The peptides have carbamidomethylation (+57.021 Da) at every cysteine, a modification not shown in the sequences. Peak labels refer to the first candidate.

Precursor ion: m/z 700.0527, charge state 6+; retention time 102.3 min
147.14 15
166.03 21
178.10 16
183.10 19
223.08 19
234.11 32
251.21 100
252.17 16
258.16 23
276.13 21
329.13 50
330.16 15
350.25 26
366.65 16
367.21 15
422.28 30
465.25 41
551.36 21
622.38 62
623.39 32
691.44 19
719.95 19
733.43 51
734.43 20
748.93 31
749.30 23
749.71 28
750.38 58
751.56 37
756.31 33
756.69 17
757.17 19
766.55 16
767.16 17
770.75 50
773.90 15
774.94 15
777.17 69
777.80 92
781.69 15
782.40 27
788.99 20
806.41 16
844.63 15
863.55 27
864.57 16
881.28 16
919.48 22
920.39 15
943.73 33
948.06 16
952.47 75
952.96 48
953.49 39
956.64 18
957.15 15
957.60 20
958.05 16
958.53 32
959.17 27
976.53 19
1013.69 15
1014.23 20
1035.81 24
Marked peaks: 147.14 y1, 251.21 b2, 258.16 y2-NH3, 276.13 y4++, 350.25 b3, 422.28 y3, 465.25 b4, 551.36 y4, 622.38 y5, 623.39 y5 isotope, 691.44 b6, 750.38 y6, 788.99 b14++, 863.55 y7, 864.57 y7 isotope, 952.47 b8, 976.53 y8
Best match: LHVDPENFKLLGNVLVVVLARHHGSEFTPLLQAEFQK
Chance of being right: 90%
Could also be: n/a
Mods: none
Calculated monoisotopic mass: 4194.2742 Da
Backbone bonds with an ion: 13 of 36
Measured neutral mass: 4194.273 Da
Order not fixed by the main ion series: L1-H2, P5-E6, N7-F8, K9-V14, L15-P29, F35-Q36

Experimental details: Proteolytic enzyme: trypsin. Frag. method: HCD. Fragment m/z values are accurate only to about 0.5.